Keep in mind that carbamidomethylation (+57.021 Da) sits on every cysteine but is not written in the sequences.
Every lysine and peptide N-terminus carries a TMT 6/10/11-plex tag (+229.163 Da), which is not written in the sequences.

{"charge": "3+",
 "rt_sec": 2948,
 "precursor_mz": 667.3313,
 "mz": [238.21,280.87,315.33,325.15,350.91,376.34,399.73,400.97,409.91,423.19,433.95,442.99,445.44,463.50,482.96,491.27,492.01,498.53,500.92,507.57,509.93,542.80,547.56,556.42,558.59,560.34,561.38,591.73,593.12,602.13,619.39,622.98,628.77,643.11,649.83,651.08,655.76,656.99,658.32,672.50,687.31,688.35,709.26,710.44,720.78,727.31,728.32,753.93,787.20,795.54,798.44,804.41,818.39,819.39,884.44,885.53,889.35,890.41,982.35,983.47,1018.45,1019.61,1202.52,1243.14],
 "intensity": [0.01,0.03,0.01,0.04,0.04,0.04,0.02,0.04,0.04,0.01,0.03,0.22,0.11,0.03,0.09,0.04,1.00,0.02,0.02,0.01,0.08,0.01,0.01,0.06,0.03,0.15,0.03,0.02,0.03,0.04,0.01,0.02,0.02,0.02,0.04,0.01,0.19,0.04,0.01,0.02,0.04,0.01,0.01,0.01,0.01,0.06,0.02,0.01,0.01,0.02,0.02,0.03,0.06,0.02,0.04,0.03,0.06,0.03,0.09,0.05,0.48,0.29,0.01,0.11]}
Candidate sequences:
1. IDAGTMAEPSAS[Phospho]PSK 99%
Formula: C76[13C]8H141N18[15N]2O31PS
Monoisotopic mass: 1998.9739 Da
Share of listed intensity explained: 73%
Cleavages seen: 7 of 14
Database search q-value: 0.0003
Protein: Uncharacterized protein C9orf40 (C9orf40, Q8IXQ3)
Location: 58-72
Neutral mass: 1998.972 Da
Ion assignments:
  492.01 y_7^2+
  1018.45 b_8
  1019.61 b_8 M+1
  442.99 y_7-H3PO4^2+ or y_6^2+
  560.34 y_3
  445.44 b_7^2+
  482.96 y_7-H2O^2+
  982.35 y_7
  509.93 b_8^2+
  818.39 b_6
  556.42 y_8^2+
  727.31 y_4
  889.35 b_7
  983.47 y_7 M+1
  884.44 y_7-H3PO4
  376.34 y_1
  350.91 y_5-H3PO4^2+
  561.38 y_3 M+1
  890.41 b_7 M+1
  280.87 y_3^2+
  399.73 y_5^2+
  819.39 b_6 M+1
  728.32 y_4 M+1
  1202.52 b_10

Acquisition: Organism: Homo sapiens. Recorded for this sample: strain: HEK293T; material: cells; extract: phosphopeptide enrichment (Fe-NTA); fraction: 5. The proteins had been digested by trypsin. The peptide ions were fragmented by CID; the mass spectrometer was Orbitrap Fusion Lumos. Fragments were measured at unit resolution, so match them within 0.5 m/z.